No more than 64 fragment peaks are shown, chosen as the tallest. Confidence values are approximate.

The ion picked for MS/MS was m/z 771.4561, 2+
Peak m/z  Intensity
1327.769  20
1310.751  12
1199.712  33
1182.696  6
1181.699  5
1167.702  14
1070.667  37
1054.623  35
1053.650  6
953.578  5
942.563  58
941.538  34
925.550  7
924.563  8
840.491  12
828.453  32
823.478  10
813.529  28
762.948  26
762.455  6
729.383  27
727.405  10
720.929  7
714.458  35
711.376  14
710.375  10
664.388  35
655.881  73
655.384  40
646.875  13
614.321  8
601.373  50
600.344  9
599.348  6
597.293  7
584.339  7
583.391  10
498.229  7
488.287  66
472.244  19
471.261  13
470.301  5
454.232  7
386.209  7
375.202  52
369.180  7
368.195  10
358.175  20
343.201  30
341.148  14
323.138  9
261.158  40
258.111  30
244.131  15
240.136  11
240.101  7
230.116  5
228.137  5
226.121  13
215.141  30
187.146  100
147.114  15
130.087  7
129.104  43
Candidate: TIQEKEVIILNNK
Certainty: 0.99
Modified residues: none
Molecular formula: C68H120N18O22
Mass error: +9.8 ppm
Matched intensity: 88%
Backbone bonds with an ion: 12 of 12
Organism: Homo sapiens
Measured neutral mass: 1540.898 Da
Identified fragments:
  187.146 a2
  655.881 y11-NH3++
  488.287 y4
  942.563 y8
  375.202 y3
  601.373 y5
  129.104 y1-H2O
  261.158 y2
  655.384 y11-H2O++
  1070.667 y9
  714.458 y6
  1054.623 b9
  664.388 y11++
  941.538 b8
  1199.712 y10
  828.453 b7
  215.141 b2
  343.201 b3
  258.111 QE internal
  813.529 y7
  729.383 b6
  762.948 prec-NH3++
  358.175 y3-NH3
  1327.769 y11
  472.244 b4
  244.131 y2-NH3
  147.114 y1
  711.376 b6-H2O
  1167.702 b10
  471.261 y4-NH3
  1310.751 y11-NH3
  368.195 QEK-H2O internal
  600.344 b5
  924.563 y8-H2O
  720.929 y12++
  130.087 y1-NH3
  386.209 QEK internal
  240.101 QE-H2O internal
  925.550 y8-NH3
  454.232 b4-H2O
  584.339 y5-NH3
  762.455 prec-H2O++
  1182.696 y10-H2O isotope
  228.137 LN internal
  230.116 QE-CO internal
  1181.699 y10-H2O
  470.301 KEVI internal

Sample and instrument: The biological source of the sample is Homo sapiens. Protein digestion was performed with trypsin. Dissociation method: HCD.